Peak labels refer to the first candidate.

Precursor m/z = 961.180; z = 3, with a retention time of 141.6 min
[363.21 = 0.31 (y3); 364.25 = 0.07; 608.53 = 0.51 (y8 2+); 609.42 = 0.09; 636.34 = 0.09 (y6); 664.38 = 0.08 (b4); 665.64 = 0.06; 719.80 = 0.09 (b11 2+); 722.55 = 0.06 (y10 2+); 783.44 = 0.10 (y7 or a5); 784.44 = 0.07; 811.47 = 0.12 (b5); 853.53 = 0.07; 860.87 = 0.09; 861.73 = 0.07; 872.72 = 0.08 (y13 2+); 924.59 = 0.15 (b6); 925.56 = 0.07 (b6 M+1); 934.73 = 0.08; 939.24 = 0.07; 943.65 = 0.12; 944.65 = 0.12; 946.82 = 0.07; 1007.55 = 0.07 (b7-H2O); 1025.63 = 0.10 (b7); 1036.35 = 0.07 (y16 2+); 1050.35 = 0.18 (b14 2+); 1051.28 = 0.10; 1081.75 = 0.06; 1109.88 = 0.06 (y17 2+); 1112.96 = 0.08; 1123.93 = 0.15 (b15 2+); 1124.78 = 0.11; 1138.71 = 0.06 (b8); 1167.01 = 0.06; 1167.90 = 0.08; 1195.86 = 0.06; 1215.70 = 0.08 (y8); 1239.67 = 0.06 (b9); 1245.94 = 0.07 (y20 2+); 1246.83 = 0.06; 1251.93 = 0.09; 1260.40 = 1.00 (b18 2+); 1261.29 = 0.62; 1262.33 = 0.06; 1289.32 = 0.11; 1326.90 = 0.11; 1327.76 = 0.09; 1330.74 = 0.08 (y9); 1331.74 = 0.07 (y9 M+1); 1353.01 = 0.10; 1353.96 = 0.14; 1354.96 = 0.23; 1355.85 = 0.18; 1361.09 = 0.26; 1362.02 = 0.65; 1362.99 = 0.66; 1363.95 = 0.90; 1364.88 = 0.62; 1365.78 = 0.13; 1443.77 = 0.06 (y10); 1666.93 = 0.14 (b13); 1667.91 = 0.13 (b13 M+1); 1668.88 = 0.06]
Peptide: [+304.2071]-STGNFLTLTQAIDK[+304.2071]FSADGMR 99%
Modified residues: a TMTpro tag on the N-terminus and a TMTpro tag on K14
Explained intensity: 38%
Species: Homo sapiens
Measured neutral mass: 2880.518 Da
Residues the ladder does not order: T2-N4, Q10-A11, S16-D18, G19-R21

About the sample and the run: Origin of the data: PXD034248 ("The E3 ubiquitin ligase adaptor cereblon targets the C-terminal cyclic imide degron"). Sample from Homo sapiens. The study asks whether C-terminal cyclic imides, formed by cyclization of glutamine or asparagine, act as degrons recognized by the thalidomide-binding domain of cereblon (CRBN). Proteomics covered immunoprecipitated proteins (TMT-labelled), a recombinant protein analysed by full scan, and ubiquitylation site identification. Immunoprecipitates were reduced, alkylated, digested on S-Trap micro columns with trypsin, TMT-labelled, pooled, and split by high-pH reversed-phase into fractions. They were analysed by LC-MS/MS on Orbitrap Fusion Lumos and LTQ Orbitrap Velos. Digestion was done with trypsin. Precursor fragmentation: CID. MS2 resolution: low (0.5 m/z tolerance).